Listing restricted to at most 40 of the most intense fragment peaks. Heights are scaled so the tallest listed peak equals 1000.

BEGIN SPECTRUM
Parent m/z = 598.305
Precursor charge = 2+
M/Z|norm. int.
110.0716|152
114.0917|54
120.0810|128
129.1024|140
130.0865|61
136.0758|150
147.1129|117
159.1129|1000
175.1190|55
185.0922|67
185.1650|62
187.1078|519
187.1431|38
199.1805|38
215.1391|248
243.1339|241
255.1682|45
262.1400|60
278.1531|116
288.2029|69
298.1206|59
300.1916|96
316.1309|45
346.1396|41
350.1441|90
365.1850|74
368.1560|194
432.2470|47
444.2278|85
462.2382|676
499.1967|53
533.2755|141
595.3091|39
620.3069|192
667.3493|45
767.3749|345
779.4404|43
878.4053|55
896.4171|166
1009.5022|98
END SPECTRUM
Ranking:
1. SVLEFSAPSMK (prob. 0.99)
Share of listed intensity explained: 79%
Bonds covered: 9 of 10
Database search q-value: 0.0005
Measured neutral mass: 1194.595 Da
Matched peaks: Imm-F 120.0810, y1-H2O+ 129.1024, y1-NH3+ 130.0865, y1+ 147.1129, a2+ 159.1129, int PS 185.0922, b2+ 187.1078, int LE-CO 215.1391, int LE 243.1339, y2+ 278.1531, int PSM-H2O 298.1206, b3+ 300.1916, int PSM 316.1309, y3+ 365.1850, y4-H2O+ 444.2278, y4+ 462.2382, y5+ 533.2755, y6+ 620.3069, y7+ 767.3749, y8-H2O+ 878.4053, y8+ 896.4171, y9+ 1009.5022

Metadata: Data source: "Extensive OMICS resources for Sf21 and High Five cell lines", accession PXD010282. The study's record names Spodoptera frugiperda and Trichoplusia ni. Experimental condition: strain: Sf21; material: cells; extract: tryptic peptides, high pH reversed-phase prefractionated; method: MaxQuant Andromeda peak list, HCD FTMS. For digestion, trypsin was used. Fragment m/z values are singly charged equivalents where a charge could be assigned, and as recorded otherwise.